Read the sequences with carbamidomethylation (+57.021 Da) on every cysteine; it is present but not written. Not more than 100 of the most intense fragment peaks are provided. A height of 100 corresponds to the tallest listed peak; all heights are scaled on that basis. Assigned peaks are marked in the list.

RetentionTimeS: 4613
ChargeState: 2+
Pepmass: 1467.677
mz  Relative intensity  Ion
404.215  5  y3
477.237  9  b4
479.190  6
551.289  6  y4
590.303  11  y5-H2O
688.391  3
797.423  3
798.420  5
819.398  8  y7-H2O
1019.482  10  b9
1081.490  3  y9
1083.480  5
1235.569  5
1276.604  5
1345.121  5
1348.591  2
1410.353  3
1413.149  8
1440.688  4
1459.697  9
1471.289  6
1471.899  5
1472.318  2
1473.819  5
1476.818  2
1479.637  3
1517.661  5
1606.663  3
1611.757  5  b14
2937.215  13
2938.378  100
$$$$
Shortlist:
- IAYEDLEQGQSFMVEIDEQTGFQEK (confidence 90%)
Modified residues: none | Monoisotopic mass: 2933.3277 Da | Explained intensity: 22% | Cleavages seen: 6 of 24 | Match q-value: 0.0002

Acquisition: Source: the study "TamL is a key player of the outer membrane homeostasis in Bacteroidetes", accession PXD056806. The specimen is from Flavobacterium johnsoniae. The sample: medium: CYE medium. Proteins were cut into peptides with trypsin. The measurements were made on timsTOF Pro.